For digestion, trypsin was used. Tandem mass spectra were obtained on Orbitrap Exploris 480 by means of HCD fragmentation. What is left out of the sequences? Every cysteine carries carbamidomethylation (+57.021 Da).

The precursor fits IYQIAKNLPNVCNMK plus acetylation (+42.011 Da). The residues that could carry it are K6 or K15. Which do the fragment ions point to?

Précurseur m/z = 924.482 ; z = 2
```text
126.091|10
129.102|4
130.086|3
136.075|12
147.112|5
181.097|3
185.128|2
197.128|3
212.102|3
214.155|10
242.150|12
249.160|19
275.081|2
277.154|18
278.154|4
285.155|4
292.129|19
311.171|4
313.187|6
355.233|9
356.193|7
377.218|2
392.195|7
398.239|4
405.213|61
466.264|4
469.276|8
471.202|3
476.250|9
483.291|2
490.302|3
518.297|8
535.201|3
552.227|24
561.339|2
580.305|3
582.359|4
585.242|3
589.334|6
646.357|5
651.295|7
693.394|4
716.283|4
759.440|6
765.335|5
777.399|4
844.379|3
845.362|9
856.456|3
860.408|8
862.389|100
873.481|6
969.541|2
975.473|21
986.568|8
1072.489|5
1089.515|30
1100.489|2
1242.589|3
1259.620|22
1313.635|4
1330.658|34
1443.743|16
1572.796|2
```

What is seen for y4 at 552.227, y7 at 862.389 and y9 at 1089.515 fits K6 and does not fit K15. The modification is located at K6, i.e. IYQIAK[+42.0106]NLPNVCNMK.

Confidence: 90%
Identified fragments: {"147.112": "y1 +K", "278.154": "y2 +M", "392.195": "y3 +N", "552.227": "y4 +C", "651.295": "y5 +V", "765.335": "y6 +N", "862.389": "y7 +P", "975.473": "y8 +L", "1089.515": "y9 +N", "1259.620": "y10 +K[+42.0106]", "1330.658": "y11 +A", "1443.743": "y12 +I", "277.154": "b2 +IY", "405.213": "b3 +Q", "518.297": "b4 +I", "589.334": "b5 +A", "759.440": "b6 +K[+42.0106]", "873.481": "b7 +N", "986.568": "b8 +L", "129.102": "y1-H2O", "130.086": "y1-NH3", "535.201": "y4-NH3", "845.362": "y7-NH3", "1072.489": "y9-NH3", "1242.589": "y10-NH3", "1313.635": "y11-NH3", "856.456": "b7-NH3", "969.541": "b8-NH3", "777.399": "b13-NH3²⁺", "249.160": "a2", "377.218": "a3", "490.302": "a4", "561.339": "a5", "185.128": "IA internal", "212.102": "PN internal", "214.155": "QI-CO internal", "242.150": "QI internal", "275.081": "CN internal", "285.155": "K[+42.0106]N internal", "292.129": "YQ internal", "311.171": "PNV internal", "313.187": "QIA internal", "355.233": "IAK[+42.0106] internal", "356.193": "AK[+42.0106]N internal", "398.239": "K[+42.0106]NL internal", "469.276": "IAK[+42.0106]N internal", "471.202": "PNVC internal", "476.250": "YQIA internal", "483.291": "QIAK[+42.0106] internal", "585.242": "PNVCN internal", "716.283": "PNVCNM internal", "126.091": "imm K(ac)-NH3", "136.075": "imm Y"}